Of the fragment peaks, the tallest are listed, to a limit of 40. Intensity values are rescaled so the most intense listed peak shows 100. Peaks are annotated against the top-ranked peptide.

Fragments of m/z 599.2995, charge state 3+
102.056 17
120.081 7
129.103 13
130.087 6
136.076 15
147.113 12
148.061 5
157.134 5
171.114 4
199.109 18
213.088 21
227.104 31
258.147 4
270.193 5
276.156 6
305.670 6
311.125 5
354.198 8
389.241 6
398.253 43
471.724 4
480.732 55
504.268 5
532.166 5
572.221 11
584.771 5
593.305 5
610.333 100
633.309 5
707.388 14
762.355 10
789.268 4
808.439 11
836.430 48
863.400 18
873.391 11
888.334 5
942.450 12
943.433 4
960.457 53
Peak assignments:
y1 147.113
y2 276.156
y3 389.241
y4 504.268
y5 633.309
y6 762.355
y7 863.400
y8 960.457
y8²⁺ 480.732
b2 270.193
b3 398.253
b5 610.333
b5²⁺ 305.670
b6 707.388
b6²⁺ 354.198
b7 836.430
y1-H2O 129.103
y1-NH3 130.087
y2-H2O 258.147
y8-H2O 942.450
y8-NH3 943.433
y8-H2O²⁺ 471.724
y10-H2O²⁺ 584.771
b5-NH3 593.305
a7 808.439
internal PT-CO 171.114
internal PT 199.109
internal PD 213.088
internal PE 227.104
internal PTEED 572.221
immonium E 102.056
Assignment: RLQPDPEPTEEDIEK
Estimated probability: 99%
Molecular formula: C76H122N20O30; Calculated monoisotopic mass: 1794.8636 Da; Precursor error: +7.3 ppm; Backbone bonds with an ion: 12 of 14; Order taken from the database: R1-L2, P4-D5

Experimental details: Sampled organism(s): Homo sapiens. Sample details: material: colorectal tissue, microdissected cells (FFPE); clinical group: adenoma. Proteins were cut into peptides with trypsin. Fragmentation used: HCD.